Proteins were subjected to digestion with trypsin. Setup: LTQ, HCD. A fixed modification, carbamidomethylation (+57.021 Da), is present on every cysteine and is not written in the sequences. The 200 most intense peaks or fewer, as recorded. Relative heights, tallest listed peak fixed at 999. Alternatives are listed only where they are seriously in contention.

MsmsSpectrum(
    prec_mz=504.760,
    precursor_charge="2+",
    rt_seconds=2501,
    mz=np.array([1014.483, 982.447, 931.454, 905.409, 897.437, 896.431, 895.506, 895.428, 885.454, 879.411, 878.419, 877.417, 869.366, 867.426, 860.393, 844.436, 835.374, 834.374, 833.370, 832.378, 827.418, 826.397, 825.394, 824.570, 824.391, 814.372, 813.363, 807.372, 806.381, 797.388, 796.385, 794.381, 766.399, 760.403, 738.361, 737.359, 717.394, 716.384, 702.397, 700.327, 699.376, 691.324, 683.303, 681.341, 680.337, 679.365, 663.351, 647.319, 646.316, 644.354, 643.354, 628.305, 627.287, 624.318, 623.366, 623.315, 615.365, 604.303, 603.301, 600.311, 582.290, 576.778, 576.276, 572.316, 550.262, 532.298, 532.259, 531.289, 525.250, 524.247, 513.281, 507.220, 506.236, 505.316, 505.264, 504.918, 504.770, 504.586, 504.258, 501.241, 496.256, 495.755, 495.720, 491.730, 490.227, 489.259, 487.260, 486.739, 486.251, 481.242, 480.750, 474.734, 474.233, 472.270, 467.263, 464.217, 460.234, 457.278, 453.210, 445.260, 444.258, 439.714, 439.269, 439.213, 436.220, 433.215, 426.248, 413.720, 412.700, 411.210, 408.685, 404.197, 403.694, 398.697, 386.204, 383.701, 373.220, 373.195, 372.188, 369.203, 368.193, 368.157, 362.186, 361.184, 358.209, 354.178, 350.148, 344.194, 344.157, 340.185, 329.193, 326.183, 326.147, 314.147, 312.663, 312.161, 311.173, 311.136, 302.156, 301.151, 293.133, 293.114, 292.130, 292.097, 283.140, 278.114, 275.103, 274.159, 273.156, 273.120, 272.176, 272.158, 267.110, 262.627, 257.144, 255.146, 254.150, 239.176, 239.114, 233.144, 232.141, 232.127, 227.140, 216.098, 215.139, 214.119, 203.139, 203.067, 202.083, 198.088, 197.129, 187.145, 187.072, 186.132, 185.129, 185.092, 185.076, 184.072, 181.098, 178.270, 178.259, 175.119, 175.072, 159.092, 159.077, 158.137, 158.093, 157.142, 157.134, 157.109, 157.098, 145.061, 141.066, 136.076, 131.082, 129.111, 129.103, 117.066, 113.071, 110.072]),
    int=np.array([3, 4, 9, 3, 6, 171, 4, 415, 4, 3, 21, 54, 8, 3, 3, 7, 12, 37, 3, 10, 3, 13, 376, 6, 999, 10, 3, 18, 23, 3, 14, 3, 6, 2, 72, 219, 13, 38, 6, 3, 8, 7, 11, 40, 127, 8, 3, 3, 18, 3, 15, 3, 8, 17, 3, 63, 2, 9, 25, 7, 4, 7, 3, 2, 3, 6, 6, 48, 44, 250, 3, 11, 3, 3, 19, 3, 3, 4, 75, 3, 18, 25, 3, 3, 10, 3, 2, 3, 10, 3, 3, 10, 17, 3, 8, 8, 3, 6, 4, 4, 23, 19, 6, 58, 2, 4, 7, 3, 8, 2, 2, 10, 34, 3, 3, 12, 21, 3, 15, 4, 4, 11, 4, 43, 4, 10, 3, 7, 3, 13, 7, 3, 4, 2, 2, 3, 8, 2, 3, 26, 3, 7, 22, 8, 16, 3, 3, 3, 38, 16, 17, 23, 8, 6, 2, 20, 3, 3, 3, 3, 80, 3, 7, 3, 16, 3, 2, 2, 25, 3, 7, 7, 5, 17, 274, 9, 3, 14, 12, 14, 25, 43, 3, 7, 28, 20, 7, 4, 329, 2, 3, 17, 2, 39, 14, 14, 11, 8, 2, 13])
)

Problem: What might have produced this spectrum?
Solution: IASGGVYEGR (0.99)

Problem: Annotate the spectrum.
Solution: y1 175.119, y2 232.141, y3 361.184, y4 524.247, y5 623.315, y5 2+ 312.161, y6 680.337, y7 737.359, y8 824.391, y8 2+ 412.700, y9 895.428, b2 185.129, b3 272.158, b5 386.204, y1-H2O 157.109, y1-NH3 158.093, y3-NH3 344.157, y4-H2O 506.236, y4-NH3 507.220, y8-H2O 806.381, y8-H2O 2+ 403.694, y9-H2O 877.417, y9-H2O 2+ 439.213, b3-H2O 254.150, b4-H2O 311.173, b5-H2O 368.193, b6-H2O 467.263, a2 157.134, a5 358.209, precursor-H2O 2+ 495.755, int. SG-CO 117.066, int. GV-CO 129.103, int. AS-CO 131.082, int. AS-H2O 141.066, int. SG 145.061, int. GV 157.098, int. AS 159.077, int. SGG-H2O 184.072, int. EG 187.072, int. ASG-H2O 198.088, int. SGG 202.083, int. GGV 214.119, int. ASG 216.098, int. ASGG 273.120, int. YE-H2O 275.103, int. YE 293.114, int. SGGV 301.151, imm. Y 136.076, a2 iso1 158.137, int. SGG-H2O iso1 185.076, b2 iso1 186.132, y2 iso1 233.144, int. SGGV iso1 302.156, y5 2+ iso1 312.663, y3 iso1 362.186, y8-H2O 2+ iso1 404.197, y9-H2O 2+ iso1 439.714, precursor-H2O 2+ iso1 496.256, y4 iso1 525.250, y5 iso1 624.318, y6 iso1 681.341, y7 iso1 738.361, y8 iso1 825.394, y8 iso2 826.397, y9-H2O iso1 878.419, y9 iso1 896.431, y9 iso2 897.437
Probable second peptide in the scan: ITEHTVDADSATPR, 3+, precursor 504.92. Ions: b2 215.139, y3 373.220, y4 444.258, b4 481.242, y5 531.289, b5 582.290, y6 646.316, b7 796.385, y8 832.378, b8 867.426, y9 931.454, b9 982.447